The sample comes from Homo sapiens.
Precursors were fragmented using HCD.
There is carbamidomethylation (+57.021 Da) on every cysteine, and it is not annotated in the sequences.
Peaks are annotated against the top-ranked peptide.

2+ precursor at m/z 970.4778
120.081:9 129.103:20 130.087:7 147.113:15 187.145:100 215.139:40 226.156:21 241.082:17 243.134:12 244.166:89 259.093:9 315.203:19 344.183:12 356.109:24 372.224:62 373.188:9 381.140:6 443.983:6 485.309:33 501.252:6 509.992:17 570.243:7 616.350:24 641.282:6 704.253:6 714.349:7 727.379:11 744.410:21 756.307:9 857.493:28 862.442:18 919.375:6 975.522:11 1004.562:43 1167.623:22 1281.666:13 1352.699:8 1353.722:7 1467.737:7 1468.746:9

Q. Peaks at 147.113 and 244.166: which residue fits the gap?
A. Peak-to-peak difference 97.053; matches proline (P), residue mass 97.053.

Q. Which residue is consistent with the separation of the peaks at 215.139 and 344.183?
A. The observed gap, 129.044, agrees with the residue mass of glutamate (E), 129.043.

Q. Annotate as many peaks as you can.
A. 147.113 -> y1; 244.166 -> y2; 315.203 -> y3; 372.224 -> y4; 485.309 -> y5; 616.350 -> y6; 744.410 -> y7; 857.493 -> y8; 1004.562 -> y9; 1167.623 -> y10; 1281.666 -> y11; 1352.699 -> y12; 1467.737 -> y13; 215.139 -> b2; 344.183 -> b3; 129.103 -> y1-H2O; 130.087 -> y1-NH3; 226.156 -> y2-H2O; 727.379 -> y7-NH3; 570.243 -> b5-H2O; 641.282 -> b6-H2O; 756.307 -> b7-NH3; 919.375 -> b8-NH3; 187.145 -> a2; 241.082 -> int EE-H2O; 243.134 -> int LE; 259.093 -> int EE; 373.188 -> int LQM; 120.081 -> imm(F); 1468.746 -> y13 iso1

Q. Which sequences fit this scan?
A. TLEEDANYFLQMIGAPK, 99%

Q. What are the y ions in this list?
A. y1, y2, y3, y4, y5, y6, y7, y8, y9, y10, y11, y12 and y13.

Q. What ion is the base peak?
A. The peak at m/z 187.145 is the ion a2, which here means the first 2 residues (TL), charge 1+, minus CO.